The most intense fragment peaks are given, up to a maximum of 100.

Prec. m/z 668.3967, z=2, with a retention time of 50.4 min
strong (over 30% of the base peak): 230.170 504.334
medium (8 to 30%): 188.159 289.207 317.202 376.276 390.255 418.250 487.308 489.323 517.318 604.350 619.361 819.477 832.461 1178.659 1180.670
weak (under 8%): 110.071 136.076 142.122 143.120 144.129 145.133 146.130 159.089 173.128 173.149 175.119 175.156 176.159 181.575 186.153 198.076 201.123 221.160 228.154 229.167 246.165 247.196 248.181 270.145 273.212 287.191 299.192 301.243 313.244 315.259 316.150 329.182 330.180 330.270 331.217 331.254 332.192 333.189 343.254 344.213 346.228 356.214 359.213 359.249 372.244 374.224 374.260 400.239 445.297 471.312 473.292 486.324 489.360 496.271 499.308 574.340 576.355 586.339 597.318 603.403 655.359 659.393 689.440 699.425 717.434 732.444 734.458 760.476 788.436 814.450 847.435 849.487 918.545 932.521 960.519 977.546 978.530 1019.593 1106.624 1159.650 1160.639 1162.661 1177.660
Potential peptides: {"(+229.16)-STVSLDQK(+229.16)": "99%"}
Modified residues: a TMT 6/10/11-plex tag on the N-terminus and a TMT 6/10/11-plex tag on K8; Matched intensity: 67%; Backbone bonds with an ion: 7 of 7; From protein: U4/U6 small nuclear ribonucleoprotein Prp4 (Prpf4, Q9DAW6); Location: 284-291; Organism: Mus musculus; Residues the ladder does not order: none
Identified fragments: 376.276 is y1, 504.334 is y2, 619.361 is y3, 732.444 is y4, 819.477 is y5, 918.545 is y6, 1019.593 is y7, 317.202 is b1, 418.250 is b2, 517.318 is b3, 604.350 is b4, 717.434 is b5, 832.461 is b6, 960.519 is b7, 359.249 is y1-NH3, 486.324 is y2-H2O, 487.308 is y2-NH3, 400.239 is b2-H2O, 499.308 is b3-H2O, 586.339 is b4-H2O, 699.425 is b5-H2O, 814.450 is b6-H2O, 289.207 is a1, 390.255 is a2, 489.323 is a3, 576.355 is a4, 689.440 is a5, 932.521 is a7, 659.393 is precursor-H2O^2, 173.128 is internal TV-CO, 201.123 is internal TV, 316.150 is internal SLD, 230.170 is intact tag

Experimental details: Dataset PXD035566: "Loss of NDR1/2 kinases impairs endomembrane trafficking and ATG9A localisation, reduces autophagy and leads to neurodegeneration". Sample organism: Mus musculus. The sample: strain: C57BL/6J background; material: hippocampus; time: postnatal day 20; extract: total proteome (phospho-enrichment flow-through), high-pH reversed-phase fraction; tmt mix: 5 control and 5 Ndr1/2 double knockout hippocampi; fraction: high-pH fraction 4. Digestion: trypsin. Acquisition details: instrument Orbitrap Eclipse, fragmentation HCD.